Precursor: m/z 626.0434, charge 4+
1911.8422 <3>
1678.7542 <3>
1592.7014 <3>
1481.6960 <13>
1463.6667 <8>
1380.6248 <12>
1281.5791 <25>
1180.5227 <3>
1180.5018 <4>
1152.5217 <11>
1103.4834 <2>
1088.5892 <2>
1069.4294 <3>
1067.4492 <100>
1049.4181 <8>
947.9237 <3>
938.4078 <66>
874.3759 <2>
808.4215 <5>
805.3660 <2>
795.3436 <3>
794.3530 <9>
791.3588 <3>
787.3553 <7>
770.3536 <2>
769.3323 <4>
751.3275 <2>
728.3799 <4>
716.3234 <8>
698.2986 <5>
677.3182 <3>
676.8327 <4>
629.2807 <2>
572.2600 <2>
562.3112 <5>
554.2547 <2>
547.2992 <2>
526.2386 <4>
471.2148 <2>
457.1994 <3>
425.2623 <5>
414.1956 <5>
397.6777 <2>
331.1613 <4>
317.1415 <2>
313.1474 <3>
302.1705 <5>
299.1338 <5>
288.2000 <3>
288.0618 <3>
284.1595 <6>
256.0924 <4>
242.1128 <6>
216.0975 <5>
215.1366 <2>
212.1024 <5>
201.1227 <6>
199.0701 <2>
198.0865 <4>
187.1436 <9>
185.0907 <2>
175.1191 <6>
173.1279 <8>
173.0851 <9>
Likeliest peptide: ATGTTGTGSASQTVTIPC(+305.07)HHIR [probable]
PTMs: glutathionylation on C18
Theoretical neutral mass: 2500.1435 Da
Share of listed intensity explained: 61%
Bond coverage: 12 of 21
Observed mass: 2500.144 Da
Order not shown by the fragments: A1-T4, T5-T7, G8-A10, S11-Q12, P17-C18
Assigned peaks:
173.13: internal-TV-CO
175.12: y1
187.14: internal-TI-CO
198.09: internal-SQ-H2O
201.12: internal-TV
212.10: b3-H2O
215.14: internal-TI
216.10: internal-SQ
284.16: internal-TVT-H2O
288.20: y2
302.17: internal-TVT
313.15: b4-H2O
331.16: b4
414.20: b5-H2O
425.26: y3
471.21: b6-H2O
562.31: y4
572.26: b7-H2O
629.28: b8-H2O
716.32: b9-H2O
787.36: b10-H2O
805.37: b10
874.38: b11-H2O
947.92: y15-NH3 2+
1067.45: y6
1103.48: b13-H2O
1180.52: y7
1281.58: y8
1380.62: y9
1463.67: y10-H2O
1481.70: y10
1592.70: y11-NH3
1678.75: y12-H2O
1911.84: y15

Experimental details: Sample species: Sordaria macrospora. Conditions of this sample: strain: R19027 (wild type); genotype: wild type; genome: PRJNA391581; material: mycelium; time: 7 days; medium: BMM liquid medium; method: trypsin digestion, pH 8. The digestion used trypsin.